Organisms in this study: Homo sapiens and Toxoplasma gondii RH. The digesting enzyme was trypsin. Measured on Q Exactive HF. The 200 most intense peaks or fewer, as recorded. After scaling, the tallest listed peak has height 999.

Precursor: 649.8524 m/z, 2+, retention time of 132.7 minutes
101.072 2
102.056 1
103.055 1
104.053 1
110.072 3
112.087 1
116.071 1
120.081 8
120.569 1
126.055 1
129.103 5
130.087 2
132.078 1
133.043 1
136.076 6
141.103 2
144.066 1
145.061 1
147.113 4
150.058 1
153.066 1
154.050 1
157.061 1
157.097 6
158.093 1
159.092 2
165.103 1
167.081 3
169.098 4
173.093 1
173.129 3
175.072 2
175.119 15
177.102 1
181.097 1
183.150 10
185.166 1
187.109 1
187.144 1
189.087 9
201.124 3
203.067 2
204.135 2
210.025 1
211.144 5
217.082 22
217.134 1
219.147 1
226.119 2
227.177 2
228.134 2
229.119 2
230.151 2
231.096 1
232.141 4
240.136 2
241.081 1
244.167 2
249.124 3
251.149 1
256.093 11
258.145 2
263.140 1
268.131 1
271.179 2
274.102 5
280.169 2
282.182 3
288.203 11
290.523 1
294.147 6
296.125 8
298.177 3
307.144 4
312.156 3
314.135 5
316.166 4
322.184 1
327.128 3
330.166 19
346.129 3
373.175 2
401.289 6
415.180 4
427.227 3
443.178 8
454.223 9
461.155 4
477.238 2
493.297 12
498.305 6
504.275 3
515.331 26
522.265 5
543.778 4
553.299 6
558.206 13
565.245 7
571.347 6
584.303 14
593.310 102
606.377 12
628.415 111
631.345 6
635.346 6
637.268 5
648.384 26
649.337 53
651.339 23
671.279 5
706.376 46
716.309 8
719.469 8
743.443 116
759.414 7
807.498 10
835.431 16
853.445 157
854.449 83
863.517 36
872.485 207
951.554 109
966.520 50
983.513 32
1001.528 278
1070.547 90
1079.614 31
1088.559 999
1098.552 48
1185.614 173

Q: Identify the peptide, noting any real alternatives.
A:
#1 LPSEEDLNLLR - 99%

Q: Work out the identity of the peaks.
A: Imm-E (102.056), Imm-R-NH3 (112.087), y(1)-NH3 (158.093), y(1) (175.119), a(2) (183.150), internal-SE-CO (189.087), internal-DL-CO (201.124), b(2) (211.144), internal-SE (217.082), internal-LL (227.177), internal-LN (228.134), internal-DL (229.119), y(2)-NH3 (271.179), b(3)-H2O (280.169), y(2) (288.203), internal-PSE-H2O (296.125), b(3) (298.177), internal-PSE (314.135), y(3) (401.289), internal-PSEE (443.178), internal-SEED (461.155), y(4)-NH3 (498.305), y(4) (515.331), internal-PSEED (558.206), y(10)-H2O++ (584.303), y(10)++ (593.310), y(5) (628.415), y(6) (743.443), y(7) (872.485), y(8)-H2O (983.513), y(8) (1001.528), y(9)-H2O (1070.547), y(9) (1088.559), y(10) (1185.614)

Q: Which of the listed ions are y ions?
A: y1, y2, y3, y4, y5, y6, y7, y8, y9 and y10.